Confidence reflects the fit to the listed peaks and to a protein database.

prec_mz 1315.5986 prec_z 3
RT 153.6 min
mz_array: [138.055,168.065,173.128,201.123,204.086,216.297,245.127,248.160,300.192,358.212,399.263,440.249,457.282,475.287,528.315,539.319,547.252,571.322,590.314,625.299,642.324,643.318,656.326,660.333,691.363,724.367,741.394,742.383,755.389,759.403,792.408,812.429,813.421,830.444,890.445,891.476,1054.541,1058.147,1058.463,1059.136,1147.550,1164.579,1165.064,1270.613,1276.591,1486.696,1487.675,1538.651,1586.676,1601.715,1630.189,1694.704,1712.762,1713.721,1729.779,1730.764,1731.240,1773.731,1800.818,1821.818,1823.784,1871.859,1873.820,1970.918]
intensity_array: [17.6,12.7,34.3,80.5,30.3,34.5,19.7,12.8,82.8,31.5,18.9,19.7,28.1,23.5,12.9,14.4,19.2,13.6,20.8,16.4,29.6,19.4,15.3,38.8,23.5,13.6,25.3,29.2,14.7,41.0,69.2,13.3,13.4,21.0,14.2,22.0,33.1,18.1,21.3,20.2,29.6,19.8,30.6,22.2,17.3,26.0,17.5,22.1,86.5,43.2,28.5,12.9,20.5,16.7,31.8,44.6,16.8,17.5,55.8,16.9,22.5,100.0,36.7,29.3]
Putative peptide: TVVVSAESPPEMDESTC[+57.0215]PSHQTWLEGAEASALAC[+57.0215]AAR, 0.90
Mods: carbamidomethylation on C17 and carbamidomethylation on C34; Theoretical neutral mass: 3943.7663 Da; Precursor mass error: +2.0 ppm; Intensity explained: 25%; Backbone bonds with an ion: 9 of 36; Precursor neutral mass: 3943.774 Da; Order not fixed by the main ion series: T1-V2, S5-A6, P9-L24, G26-E28, A29-R37
Peaks accounted for:
- 173.128: a2
- 201.123: b2
- 300.192: b3
- 399.263: b4
- 539.319: b6-H2O
- 755.389: b8-H2O
- 890.445: y9
- 1147.550: y12
- 1276.591: y13
- 1586.676: y29++
- 1630.189: y30++
- 1694.704: y31++
- 1773.731: y33++
Apparently also in the isolation window: TSNPFLVAAQDSETDYVTTDNLTK (2+), giving y2 248.160, y4 475.287, b5 547.252, y5 590.314, b6 660.333, y6 691.363, b7 759.403, y7 792.408, y8 891.476, y9 1054.541, y11 1270.613, y14 1601.715, y18 1970.918

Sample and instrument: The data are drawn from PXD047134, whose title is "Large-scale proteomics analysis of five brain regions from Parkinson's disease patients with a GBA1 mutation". Derived from Homo sapiens. Sample conditions: material: brain tissue; clinical group: idiopathic Parkinson's disease. The peptides result from digestion with trypsin. Acquired on Q Exactive HF with HCD.